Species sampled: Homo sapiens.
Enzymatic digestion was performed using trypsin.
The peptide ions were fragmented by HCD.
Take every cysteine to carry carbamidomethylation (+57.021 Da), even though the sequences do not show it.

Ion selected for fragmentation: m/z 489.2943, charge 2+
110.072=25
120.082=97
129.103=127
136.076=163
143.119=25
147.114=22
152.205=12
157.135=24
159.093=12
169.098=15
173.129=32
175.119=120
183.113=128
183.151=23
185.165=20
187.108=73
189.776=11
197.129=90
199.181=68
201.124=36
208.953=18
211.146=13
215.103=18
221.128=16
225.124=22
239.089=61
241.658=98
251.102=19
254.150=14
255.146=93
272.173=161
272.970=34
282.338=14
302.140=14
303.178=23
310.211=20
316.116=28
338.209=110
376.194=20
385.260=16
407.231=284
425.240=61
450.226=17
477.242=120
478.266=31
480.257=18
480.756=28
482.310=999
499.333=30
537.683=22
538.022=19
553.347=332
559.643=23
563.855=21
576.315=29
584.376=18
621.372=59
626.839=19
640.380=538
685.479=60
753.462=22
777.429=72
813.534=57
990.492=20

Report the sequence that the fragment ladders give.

Precursor neutral mass is 976.574 Da (m/z 489.2943, charge state 2+).

From a start of water plus a proton (19.018), the y ions read from the C-terminal end:
y1 175.119: +156.101 = R
y2 272.173: +97.054 = P
y3 385.260: +113.087 = L/I
y4 482.310: +97.050 = P
y5 553.347: +71.037 = A
y6 640.380: +87.033 = S
y7 753.462: +113.082 = L/I
MH+ - last y ion: 224.12 = a gap of unknown composition

b ladder as read from the N-terminus, with a proton (1.007) as the base:
b 225.124: +224.117 = a gap of unknown composition
b 338.209: +113.085 = L/I
b 425.240: +87.031 = S

Sequence with mass gaps: [224.117 Da]LSAPLPR. L stands for leucine or isoleucine, which have the same mass.

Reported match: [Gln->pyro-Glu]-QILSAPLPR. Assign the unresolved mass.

[Gln->pyro-Glu]-QI accounts for the 224.117 gap (calc. 224.116).
Total: 976.571 Da calculated, 976.574 Da from the precursor.

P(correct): 0.99
Ions assigned:
m/z 169.098: internal-AP
m/z 173.129: internal-LS-CO
m/z 175.119: y1+
m/z 183.113: internal-LS-H2O
m/z 183.151: internal-PL-CO
m/z 197.129: a2+
m/z 201.124: internal-LS
m/z 211.146: internal-PL
m/z 225.124: b2+
m/z 241.658: y4++
m/z 255.146: y2-NH3+
m/z 272.173: y2+
m/z 310.211: a3+
m/z 338.209: b3+
m/z 385.260: y3+
m/z 407.231: b4-H2O+
m/z 425.240: b4+
m/z 478.266: b5-H2O+
m/z 482.310: y4+
m/z 553.347: y5+
m/z 640.380: y6+
m/z 753.462: y7+